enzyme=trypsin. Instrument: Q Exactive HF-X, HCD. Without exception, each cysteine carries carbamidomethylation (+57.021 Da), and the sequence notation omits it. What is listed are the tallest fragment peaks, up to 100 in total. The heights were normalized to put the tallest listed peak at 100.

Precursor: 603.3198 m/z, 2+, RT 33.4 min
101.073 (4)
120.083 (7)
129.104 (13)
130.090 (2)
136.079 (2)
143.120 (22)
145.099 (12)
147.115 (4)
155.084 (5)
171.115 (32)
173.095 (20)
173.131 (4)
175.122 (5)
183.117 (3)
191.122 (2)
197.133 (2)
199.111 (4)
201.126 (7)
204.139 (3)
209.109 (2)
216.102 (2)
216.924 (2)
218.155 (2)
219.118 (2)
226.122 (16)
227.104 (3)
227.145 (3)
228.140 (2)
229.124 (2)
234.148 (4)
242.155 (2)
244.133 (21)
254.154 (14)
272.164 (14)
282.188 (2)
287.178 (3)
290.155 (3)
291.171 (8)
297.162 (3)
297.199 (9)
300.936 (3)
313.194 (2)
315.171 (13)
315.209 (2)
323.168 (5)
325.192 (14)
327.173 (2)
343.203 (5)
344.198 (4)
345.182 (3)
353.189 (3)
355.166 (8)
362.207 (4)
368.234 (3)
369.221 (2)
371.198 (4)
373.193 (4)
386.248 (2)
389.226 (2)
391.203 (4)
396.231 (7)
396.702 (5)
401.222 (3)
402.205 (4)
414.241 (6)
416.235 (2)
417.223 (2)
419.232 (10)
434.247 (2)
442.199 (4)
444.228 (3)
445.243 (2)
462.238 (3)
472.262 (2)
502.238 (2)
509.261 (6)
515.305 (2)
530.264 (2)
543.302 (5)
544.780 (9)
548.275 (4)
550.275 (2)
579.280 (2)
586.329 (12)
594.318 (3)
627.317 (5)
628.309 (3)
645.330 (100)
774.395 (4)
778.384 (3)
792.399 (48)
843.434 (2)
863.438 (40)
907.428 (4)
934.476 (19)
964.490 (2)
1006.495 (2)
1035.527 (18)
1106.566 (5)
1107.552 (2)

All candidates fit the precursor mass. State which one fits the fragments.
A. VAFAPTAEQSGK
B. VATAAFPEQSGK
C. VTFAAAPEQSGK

Option B, VATAAFPEQSGK.

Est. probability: 99%
Explained peaks:
147.115  y1+
204.139  y2+
291.171  y3+
419.232  y4+
548.275  y5+
645.330  y6+
323.168  y6++
792.399  y7+
396.702  y7++
863.438  y8+
934.476  y9+
1035.527  y10+
1106.566  y11+
171.115  b2+
272.164  b3+
343.203  b4+
414.241  b5+
129.104  y1-H2O+
130.090  y1-NH3+
401.222  y4-H2O+
402.205  y4-NH3+
530.264  y5-H2O+
627.317  y6-H2O+
628.309  y6-NH3+
774.395  y7-H2O+
509.261  y10-H2O++
544.780  y11-H2O++
254.154  b3-H2O+
325.192  b4-H2O+
396.231  b5-H2O+
543.302  b6-H2O+
143.120  a2+
315.209  a4+
386.248  a5+
594.318  precursor-H2O++
145.099  internal AT-CO
155.084  internal AT-H2O
173.095  internal AT
191.122  internal AF-CO
199.111  internal PE-CO
216.102  internal QS
219.118  internal AF
226.122  internal ATA-H2O
227.104  internal PE
244.133  internal ATA
290.155  internal AAF
315.171  internal ATAA
355.166  internal PEQ
391.203  internal TAAF
442.199  internal PEQS
502.238  internal FPEQ
101.073  immonium Q
120.083  immonium F